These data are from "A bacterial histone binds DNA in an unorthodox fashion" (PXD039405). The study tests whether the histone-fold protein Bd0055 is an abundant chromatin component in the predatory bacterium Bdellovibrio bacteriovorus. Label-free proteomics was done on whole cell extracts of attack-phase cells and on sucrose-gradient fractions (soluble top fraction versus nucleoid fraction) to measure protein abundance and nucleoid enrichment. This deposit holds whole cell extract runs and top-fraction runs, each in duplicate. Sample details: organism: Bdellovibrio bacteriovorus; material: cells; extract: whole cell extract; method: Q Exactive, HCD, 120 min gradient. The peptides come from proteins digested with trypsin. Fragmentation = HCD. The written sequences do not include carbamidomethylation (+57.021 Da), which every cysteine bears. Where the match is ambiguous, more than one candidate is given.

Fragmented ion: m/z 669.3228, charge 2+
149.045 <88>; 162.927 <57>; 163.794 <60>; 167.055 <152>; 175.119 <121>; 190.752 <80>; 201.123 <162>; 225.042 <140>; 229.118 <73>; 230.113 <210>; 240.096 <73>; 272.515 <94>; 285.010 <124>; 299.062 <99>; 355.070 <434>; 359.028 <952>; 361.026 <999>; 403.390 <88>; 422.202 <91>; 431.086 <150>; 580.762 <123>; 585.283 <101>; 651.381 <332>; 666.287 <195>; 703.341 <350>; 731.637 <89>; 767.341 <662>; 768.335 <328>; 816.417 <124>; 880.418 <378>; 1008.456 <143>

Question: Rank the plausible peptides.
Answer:
1. EVTQLTSEM[+15.9949]QR	confident, 99%

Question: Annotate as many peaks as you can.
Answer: y1 at 175.119 | a2 at 201.123 | b2 at 229.118 | y5 at 666.287 | y6-CH4SO at 703.341 | y6 at 767.341 | y7-CH4SO at 816.417 | y7 at 880.418

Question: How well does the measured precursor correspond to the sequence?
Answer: Calc. m/z 669.3219, error +1.3 ppm.